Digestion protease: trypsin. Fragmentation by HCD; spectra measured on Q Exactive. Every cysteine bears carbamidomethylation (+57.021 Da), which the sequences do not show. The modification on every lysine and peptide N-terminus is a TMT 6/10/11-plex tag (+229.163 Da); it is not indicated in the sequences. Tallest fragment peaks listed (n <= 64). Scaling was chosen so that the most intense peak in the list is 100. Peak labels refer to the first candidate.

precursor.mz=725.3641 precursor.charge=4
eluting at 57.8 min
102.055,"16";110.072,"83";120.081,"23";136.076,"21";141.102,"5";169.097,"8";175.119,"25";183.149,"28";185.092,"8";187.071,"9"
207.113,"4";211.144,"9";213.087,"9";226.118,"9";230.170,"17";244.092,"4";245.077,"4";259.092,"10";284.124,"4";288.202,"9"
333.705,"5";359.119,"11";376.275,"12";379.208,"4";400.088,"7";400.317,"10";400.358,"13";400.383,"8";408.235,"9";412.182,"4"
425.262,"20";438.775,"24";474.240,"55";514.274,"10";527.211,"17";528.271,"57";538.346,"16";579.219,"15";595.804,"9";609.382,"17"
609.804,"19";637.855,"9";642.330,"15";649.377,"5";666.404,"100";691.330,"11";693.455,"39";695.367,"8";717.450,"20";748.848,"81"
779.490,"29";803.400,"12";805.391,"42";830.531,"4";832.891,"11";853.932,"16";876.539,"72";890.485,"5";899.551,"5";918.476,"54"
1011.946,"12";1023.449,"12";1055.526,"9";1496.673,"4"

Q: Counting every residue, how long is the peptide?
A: It contains 24 residues.

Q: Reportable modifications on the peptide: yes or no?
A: No reportable modification.

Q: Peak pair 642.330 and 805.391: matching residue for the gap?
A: Here the gap is 163.061, a match for tyrosine (Y) with its residue mass of 163.063.

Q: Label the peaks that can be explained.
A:
mz,ion
102.055,imm(E)
110.072,imm(H)
136.076,imm(Y)
141.102,internal PA-CO
169.097,internal PA
175.119,y1
183.149,internal PL-CO
185.092,internal DP-CO
187.071,internal GE
211.144,internal PL
213.087,internal DP
226.118,internal PAG
230.170,whole tag
244.092,internal GGE
245.077,internal ED
284.124,internal DPA
288.202,y2
333.705,y6++
359.119,internal GGED
379.208,internal GAIH
408.235,y3-NH3
412.182,internal PAGGE
425.262,y3
438.775,y8++
474.240,b2
527.211,internal PAGGED
528.271,b7++
538.346,y4
579.219,internal HYYD
609.382,y5
609.804,b8++
642.330,b4
649.377,y6-NH3
666.404,y6
691.330,b9++
748.848,b10++
779.490,y7
805.391,b5
832.891,b12++
876.539,y8
890.485,a6
918.476,b6
1011.946,b16++
1055.526,b7
1496.673,b10

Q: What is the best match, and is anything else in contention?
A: EDPAYLHYYDPAGGEDPLGAIHLR
ID confidence: very high
Could also be: none in contention